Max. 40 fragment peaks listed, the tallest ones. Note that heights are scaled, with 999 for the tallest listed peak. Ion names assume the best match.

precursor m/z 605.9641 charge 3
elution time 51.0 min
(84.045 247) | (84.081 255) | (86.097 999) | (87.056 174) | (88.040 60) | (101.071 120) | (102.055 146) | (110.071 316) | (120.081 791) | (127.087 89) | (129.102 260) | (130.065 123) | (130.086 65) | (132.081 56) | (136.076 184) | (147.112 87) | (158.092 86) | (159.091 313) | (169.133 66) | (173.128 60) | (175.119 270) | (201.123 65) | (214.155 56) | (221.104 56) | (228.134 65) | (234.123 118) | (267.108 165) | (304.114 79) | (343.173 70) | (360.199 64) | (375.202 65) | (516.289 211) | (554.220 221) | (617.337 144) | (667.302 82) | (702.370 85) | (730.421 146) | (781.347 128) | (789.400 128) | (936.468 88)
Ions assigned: 175.119 is y1, 360.199 is y3, 516.289 is y5, 702.370 is y6, 789.400 is y7, 936.468 is y8, 267.108 is b2, 554.220 is b5, 667.302 is b6, 781.347 is b7, 158.092 is y1-17, 343.173 is y3-17, 228.134 is int. IN, 84.045 is imm E-18, 86.097 is imm L/I, 87.056 is imm N, 88.040 is imm D, 102.055 is imm E, 110.071 is imm H, 120.081 is imm F, 159.091 is imm W
Sequence: HETADINVFSWGVANR
ID confidence: 99%
Monoisotopic mass: 1814.8700 Da | Precursor error: +0.3 ppm | Explained intensity: 69% | Backbone bonds with an ion: 10 of 15 | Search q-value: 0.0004 | Precursor neutral mass: 1814.870 Da | Residues the ladder does not order: H1-E2, T3-D5, G12-V13, A14-N15

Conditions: Digestion protease: trypsin. Precursors were fragmented using HCD.